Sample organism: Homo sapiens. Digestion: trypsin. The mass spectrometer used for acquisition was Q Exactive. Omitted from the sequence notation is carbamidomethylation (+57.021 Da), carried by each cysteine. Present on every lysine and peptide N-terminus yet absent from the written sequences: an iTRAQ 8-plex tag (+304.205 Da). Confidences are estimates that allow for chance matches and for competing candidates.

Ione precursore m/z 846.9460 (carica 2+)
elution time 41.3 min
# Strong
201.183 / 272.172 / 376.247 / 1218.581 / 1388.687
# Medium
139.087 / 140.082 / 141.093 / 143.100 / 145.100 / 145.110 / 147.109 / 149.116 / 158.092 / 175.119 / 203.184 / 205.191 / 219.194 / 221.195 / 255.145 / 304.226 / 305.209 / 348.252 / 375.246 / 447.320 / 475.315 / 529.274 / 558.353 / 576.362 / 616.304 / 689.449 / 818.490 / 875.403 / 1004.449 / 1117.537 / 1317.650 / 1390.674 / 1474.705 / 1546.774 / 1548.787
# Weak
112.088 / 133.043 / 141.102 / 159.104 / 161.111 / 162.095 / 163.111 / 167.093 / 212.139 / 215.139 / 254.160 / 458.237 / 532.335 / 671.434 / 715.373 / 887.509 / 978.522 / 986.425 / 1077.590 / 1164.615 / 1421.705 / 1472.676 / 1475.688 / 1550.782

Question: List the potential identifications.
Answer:
- AVTLECVSAGEPR [confident]

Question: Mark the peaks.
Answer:
Imm-R-NH3 112.088
Imm-C(cam) 133.043
y1-NH3 158.092
y1 175.119
internal TL 215.139
y2-H2O 254.160
y2-NH3 255.145
y2 272.172
a1 348.252
b1 376.247
a2 447.320
y4 458.237
b2 475.315
y5 529.274
b3-H2O 558.353
b3 576.362
y6 616.304
b4-H2O 671.434
b4 689.449
y7 715.373
b5 818.490
y8 875.403
b6 978.522
y9-H2O 986.425
y9 1004.449
b7 1077.590
y10 1117.537
b8 1164.615
y11 1218.581
y12 1317.650
b11 1421.705

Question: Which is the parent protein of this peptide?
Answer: Basement membrane-specific heparan sulfate proteoglycan core protein (HSPG2, P98160), residues 3129 to 3141.

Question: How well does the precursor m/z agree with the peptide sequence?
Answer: Compared with the calculated m/z (846.9482), the error amounts to -2.6 ppm.

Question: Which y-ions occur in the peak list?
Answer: y1, y2, y4, y5, y6, y7, y8, y9, y10, y11 and y12.

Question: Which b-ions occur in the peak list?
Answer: b1, b2, b3, b4, b5, b6, b7, b8 and b11.